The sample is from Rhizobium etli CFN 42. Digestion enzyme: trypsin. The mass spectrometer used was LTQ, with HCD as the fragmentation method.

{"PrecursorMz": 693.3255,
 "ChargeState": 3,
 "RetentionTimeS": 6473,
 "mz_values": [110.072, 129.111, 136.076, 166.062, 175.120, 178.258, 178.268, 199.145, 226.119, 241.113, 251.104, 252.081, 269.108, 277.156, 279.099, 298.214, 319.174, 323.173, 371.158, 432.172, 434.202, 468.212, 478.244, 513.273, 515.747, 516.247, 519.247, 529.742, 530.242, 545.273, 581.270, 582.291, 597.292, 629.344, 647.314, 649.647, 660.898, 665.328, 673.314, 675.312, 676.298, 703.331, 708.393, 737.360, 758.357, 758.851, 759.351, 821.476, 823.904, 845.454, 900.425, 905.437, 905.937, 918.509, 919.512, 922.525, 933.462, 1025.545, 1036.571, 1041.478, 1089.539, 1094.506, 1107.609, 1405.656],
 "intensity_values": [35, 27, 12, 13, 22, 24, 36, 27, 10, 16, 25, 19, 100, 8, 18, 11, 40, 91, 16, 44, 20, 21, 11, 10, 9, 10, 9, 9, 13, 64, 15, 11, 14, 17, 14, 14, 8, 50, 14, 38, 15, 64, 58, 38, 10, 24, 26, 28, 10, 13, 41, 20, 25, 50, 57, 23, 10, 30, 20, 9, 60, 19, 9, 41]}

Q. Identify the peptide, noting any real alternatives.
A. {"MHYLQPDVGHYGVFN(deam)GSR": "99%"}

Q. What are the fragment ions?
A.
mz,ion
175.120,y1
319.174,y3
434.202,y4
581.270,y5
737.360,y7
900.425,y8
519.247,y9 2+
1094.506,y10
597.292,y11 2+
1405.656,y13
703.331,y13 2+
823.904,y15 2+
905.437,y16 2+
649.647,y17 3+
269.108,b2
432.172,b3
673.314,b5
1041.478,b9
758.357,y14-H2O 2+
758.851,y14-NH3 2+
241.113,a2
110.072,imm H
136.076,imm Y
759.351,y14-NH3 2+ M+1
905.937,y16 2+ M+1